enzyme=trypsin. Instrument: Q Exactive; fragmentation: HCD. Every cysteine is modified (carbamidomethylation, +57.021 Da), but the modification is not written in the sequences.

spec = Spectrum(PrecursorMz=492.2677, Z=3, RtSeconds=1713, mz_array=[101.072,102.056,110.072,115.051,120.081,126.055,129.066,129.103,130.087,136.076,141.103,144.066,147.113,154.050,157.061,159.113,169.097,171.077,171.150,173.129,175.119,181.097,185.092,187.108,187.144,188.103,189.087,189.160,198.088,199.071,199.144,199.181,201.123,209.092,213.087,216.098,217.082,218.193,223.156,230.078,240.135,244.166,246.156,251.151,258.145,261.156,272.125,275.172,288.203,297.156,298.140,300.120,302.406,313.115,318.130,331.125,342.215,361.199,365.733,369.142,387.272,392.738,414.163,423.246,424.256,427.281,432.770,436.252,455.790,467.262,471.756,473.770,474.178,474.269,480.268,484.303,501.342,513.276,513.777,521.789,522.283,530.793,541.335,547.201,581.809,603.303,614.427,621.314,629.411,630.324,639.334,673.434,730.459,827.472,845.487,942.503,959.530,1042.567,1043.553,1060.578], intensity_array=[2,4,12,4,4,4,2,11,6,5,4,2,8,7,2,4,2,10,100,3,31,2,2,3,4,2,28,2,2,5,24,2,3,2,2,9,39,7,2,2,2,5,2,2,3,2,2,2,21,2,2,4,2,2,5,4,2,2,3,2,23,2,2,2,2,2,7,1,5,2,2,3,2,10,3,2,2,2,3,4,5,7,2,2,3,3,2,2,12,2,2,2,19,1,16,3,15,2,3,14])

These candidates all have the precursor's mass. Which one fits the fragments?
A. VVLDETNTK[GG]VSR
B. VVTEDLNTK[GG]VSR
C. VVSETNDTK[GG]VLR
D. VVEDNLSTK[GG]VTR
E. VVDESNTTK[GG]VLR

C

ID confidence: confident
Assigned peaks: y_1 = 175.119; y_2 = 288.203; y_3 = 387.272; y_4 = 629.411; y_5 = 730.459; y_5(2+) = 365.733; y_6 = 845.487; y_6(2+) = 423.246; y_7 = 959.530; y_7(2+) = 480.268; y_8 = 1060.578; y_8(2+) = 530.793; b_2 = 199.144; y_6-H2O = 827.472; y_7-NH3 = 942.503; y_7-NH3(2+) = 471.756; y_8-H2O = 1042.567; y_8-NH3 = 1043.553; y_8-H2O(2+) = 521.789; y_8-NH3(2+) = 522.283; a_2 = 171.150; int. VS-CO = 159.113; int. VS-H2O = 169.097; int. VS = 187.108; int. TN-CO = 188.103; int. SE-CO = 189.087; int. TN-H2O = 198.088; int. SE-H2O = 199.071; int. TN = 216.098; int. SE = 217.082; int. ND = 230.078; int. SET-H2O = 300.120; int. TND-H2O = 313.115; int. SET = 318.130; int. TND = 331.125; int. K[GG]V = 342.215; Imm-E = 102.056